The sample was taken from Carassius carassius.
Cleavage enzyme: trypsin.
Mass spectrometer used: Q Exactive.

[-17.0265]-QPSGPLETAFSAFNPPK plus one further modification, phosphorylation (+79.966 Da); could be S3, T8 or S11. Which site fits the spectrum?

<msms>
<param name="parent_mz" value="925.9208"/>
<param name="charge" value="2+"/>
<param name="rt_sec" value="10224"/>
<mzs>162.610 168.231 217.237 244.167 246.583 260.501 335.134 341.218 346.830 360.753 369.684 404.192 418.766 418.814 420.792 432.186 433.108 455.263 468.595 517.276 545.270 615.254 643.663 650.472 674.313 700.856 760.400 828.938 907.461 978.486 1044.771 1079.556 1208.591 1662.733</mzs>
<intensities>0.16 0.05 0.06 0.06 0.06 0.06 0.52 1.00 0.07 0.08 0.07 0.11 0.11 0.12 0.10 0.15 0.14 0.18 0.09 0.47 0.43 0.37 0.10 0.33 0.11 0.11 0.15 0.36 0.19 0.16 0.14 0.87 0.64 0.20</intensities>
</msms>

With the modification on S3 there is a fit to b4 at 433.108, y10 at 1079.556 and y11 at 1208.591; with it on T8 there is not. The site that agrees with y8 at 907.461, y10 at 1079.556 and y11 at 1208.591 is S3 and not S11. With the modification at S3, the peptide reads [-17.0265]-QPS[+79.9663]GPLETAFSAFNPPK.

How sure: 0.99
Interpreted peaks:
244.17,y2
341.22,y3
455.26,y4
760.40,y7
907.46,y8
978.49,y9
1079.56,y10
1208.59,y11
433.11,b4
700.86,y13-H2O++
335.13,b4-H3PO4
432.19,b5-H3PO4
545.27,b6-H3PO4
674.31,b7-H3PO4